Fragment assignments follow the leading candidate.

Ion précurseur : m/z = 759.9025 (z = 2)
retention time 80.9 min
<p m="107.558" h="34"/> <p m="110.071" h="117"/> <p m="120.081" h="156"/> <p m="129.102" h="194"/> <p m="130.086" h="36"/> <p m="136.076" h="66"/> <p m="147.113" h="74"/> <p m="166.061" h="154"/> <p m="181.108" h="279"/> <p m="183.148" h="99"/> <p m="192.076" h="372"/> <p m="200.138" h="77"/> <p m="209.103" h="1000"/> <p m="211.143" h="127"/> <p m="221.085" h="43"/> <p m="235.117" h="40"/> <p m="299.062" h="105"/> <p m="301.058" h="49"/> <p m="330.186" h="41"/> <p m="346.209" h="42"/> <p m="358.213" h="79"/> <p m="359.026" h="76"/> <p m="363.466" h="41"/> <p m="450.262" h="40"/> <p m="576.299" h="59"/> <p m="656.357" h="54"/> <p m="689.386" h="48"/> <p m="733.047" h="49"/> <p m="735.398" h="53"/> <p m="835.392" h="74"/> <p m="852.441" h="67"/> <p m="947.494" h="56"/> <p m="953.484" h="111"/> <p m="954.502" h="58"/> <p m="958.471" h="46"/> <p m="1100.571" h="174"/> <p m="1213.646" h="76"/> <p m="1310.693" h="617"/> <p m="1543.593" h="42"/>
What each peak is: Imm-H (110.071), Imm-F (120.081), y1-18 (129.102), y1-17 (130.086), Imm-Y (136.076), y1 (147.113), a2 (181.108), internal-PL-28 (183.148), y2-18 (200.138), b2 (209.103), internal-PL (211.143), internal-HP (235.117), y3 (346.209), internal-PLF (358.213), y5 (576.299), y6 (689.386), y7 (852.441), y8 (953.484), y9 (1100.571), y10 (1213.646), y11 (1310.693)
Candidate: AHPLFTYLTEQAK
Reliability: 99%
Other candidates: -
PTMs: none; Elemental formula: C71H107N17O20; Monoisotopic mass: 1517.7878 Da; Bond coverage: 9 of 12; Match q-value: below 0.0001; Protein match: Glutathione peroxidase (BATR1942_08800, A0ABM5LXW4); Position in protein: 102-114; Neutral mass: 1517.790 Da; Residues whose order the peaks leave open: A1-H2, T9-E10, Q11-A12

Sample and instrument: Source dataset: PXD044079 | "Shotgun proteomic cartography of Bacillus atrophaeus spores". The origin of the sample is Bacillus atrophaeus ATCC 9372. Experimental condition: strain: ATCC 9372; material: spores; extract: SDS-PAGE single band, trypsin digest. Peptides were generated by digestion with trypsin. MS/MS acquired on Q Exactive HF.